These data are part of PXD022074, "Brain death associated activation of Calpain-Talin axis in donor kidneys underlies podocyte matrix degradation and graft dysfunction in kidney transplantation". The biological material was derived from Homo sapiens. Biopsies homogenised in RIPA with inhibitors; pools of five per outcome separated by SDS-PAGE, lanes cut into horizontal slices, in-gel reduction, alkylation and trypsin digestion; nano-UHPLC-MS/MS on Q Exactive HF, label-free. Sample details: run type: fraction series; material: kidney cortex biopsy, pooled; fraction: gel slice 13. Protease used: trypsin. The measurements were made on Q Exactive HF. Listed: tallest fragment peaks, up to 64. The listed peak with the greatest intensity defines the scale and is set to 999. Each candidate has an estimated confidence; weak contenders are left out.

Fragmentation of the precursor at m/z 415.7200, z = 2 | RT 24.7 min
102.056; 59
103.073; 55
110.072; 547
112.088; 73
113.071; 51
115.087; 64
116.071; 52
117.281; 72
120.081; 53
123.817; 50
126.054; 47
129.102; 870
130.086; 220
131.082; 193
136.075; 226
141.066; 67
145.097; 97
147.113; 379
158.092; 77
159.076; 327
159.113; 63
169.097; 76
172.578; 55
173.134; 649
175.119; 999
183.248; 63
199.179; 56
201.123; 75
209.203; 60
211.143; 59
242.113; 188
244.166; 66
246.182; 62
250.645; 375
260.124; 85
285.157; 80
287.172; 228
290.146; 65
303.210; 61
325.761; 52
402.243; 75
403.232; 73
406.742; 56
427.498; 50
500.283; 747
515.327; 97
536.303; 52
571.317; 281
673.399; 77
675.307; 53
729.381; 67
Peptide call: TGTAPLDR (prob. 90%)
Mass error: -4.7 ppm; Intensity explained: 44%; Measured neutral mass: 829.425 Da; Order not shown by the fragments: none
Peak identities:
ion	m/z
y1+	175.12
y2+	290.15
y3+	403.23
y4+	500.28
y4++	250.65
y5+	571.32
y7+	729.38
b2+	159.08
b3+	260.12
y1-NH3+	158.09
b2-H2O+	141.07
b3-H2O+	242.11
a2+	131.08
internal-AP	169.10
internal-PL	211.14
imm(R-NH3)	112.09